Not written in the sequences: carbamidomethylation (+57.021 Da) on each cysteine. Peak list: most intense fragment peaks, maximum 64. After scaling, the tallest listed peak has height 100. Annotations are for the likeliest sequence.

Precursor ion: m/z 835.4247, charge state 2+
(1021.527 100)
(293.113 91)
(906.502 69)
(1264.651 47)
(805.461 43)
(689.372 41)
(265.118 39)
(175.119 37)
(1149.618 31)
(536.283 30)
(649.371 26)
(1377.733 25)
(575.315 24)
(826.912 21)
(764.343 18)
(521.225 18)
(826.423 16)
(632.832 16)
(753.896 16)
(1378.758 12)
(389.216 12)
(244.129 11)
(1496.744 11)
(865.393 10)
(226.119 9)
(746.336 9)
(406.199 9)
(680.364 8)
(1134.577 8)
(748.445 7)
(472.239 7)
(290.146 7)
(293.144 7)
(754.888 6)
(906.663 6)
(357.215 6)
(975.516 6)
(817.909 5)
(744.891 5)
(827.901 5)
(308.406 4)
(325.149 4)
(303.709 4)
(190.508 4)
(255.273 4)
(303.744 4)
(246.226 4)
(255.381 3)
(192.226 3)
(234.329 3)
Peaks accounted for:
y1 175.12
int. DK 244.13
a2 265.12
y2 290.15
b2 293.11
int. LDK 357.22
y3 389.22
b3 406.20
int. LDKD 472.24
b4 521.23
y4 536.28
y10^2 575.32
y11^2 632.83
y5 649.37
y12-H2O^2 680.36
y12^2 689.37
y13-H2O^2 744.89
b6-H2O 746.34
y6 748.45
y13^2 753.90
b6 764.34
y7 805.46
precursor-H2O^2 826.42
precursor-NH3^2 826.91
b7 865.39
y8 906.50
y9 1021.53
b10 1134.58
y10 1149.62
y11 1264.65
y12 1377.73
Best match: YELDKDTGVIFVDR, 99%
Theoretical neutral mass: 1668.8359 Da
Explained intensity: 89%
Backbone bonds with an ion: 13 of 13
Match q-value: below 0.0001
Protein: Inorganic pyrophosphatase (ppa, O67501)
Position in protein: 30-43
Measured neutral mass: 1668.835 Da
Order taken from the database: none

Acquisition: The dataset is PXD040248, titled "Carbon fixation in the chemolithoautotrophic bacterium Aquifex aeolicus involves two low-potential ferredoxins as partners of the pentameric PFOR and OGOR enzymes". This one is from Aquifex aeolicus. Cells lysed, total soluble and membrane proteins solubilised in 5% SDS, trypsin digested on S-Trap micro columns; nano-LC C18 (EASY-spray) on Q Exactive Plus, top-10 data-dependent acquisition, Proteome Discoverer/Sequest search. Sample details: strain: VF5; material: cells; medium: SME mineral medium with H2/CO2 and thiosulfate; time: late exponential phase; extract: soluble fraction. Proteins were proteolysed with trypsin. The experiment used HCD for fragmentation.